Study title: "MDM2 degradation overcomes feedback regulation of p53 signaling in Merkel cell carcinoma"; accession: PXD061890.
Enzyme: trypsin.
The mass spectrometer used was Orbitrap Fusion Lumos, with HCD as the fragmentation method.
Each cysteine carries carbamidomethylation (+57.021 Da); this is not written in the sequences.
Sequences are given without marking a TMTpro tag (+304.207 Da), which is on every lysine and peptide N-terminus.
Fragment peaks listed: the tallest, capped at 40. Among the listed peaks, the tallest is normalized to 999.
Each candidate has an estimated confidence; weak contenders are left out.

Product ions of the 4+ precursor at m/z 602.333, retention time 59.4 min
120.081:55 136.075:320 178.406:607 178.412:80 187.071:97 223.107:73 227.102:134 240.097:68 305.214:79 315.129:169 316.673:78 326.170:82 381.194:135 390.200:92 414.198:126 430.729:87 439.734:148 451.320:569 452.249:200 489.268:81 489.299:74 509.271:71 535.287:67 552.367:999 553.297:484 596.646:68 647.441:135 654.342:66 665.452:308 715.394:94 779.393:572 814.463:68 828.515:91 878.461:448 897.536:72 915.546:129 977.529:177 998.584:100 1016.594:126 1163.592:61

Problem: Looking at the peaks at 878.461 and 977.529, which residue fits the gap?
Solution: The interval measures 99.068 and matches valine (V), residue mass 99.068.

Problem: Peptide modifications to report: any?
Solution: Yes. To report: oxidation on M1.

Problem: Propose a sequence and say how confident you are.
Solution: M[Oxidation]TPEVVGEQVTSYLTK
How sure: high, 99%

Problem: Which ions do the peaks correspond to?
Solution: [(451.320, "y1"), (552.367, "y2"), (665.452, "y3"), (828.515, "y4"), (915.546, "y5"), (1016.594, "y6"), (715.394, "y10^2+"), (814.463, "y12^2+"), (452.249, "b1"), (553.297, "b2"), (779.393, "b4"), (878.461, "b5"), (977.529, "b6"), (1163.592, "b8"), (647.441, "y3-H2O"), (897.536, "y5-H2O"), (998.584, "y6-H2O"), (489.299, "b2-CH4SO"), (535.287, "b2-H2O"), (187.071, "GE internal"), (227.102, "PE internal"), (315.129, "GEQ internal"), (326.170, "PEV internal"), (414.198, "VGEQ internal"), (136.075, "Imm-Y"), (305.214, "intact tag")]

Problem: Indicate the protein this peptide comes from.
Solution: Cytosolic non-specific dipeptidase (CNDP2, Q96KP4), residues 348 to 363.

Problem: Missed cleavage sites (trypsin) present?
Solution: No missed cleavages.

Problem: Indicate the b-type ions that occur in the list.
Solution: b1, b2, b4, b5, b6 and b8.

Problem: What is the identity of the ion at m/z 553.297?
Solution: m/z 553.297 is due to b2, that is, the first 2 residues (MT), charge 1+.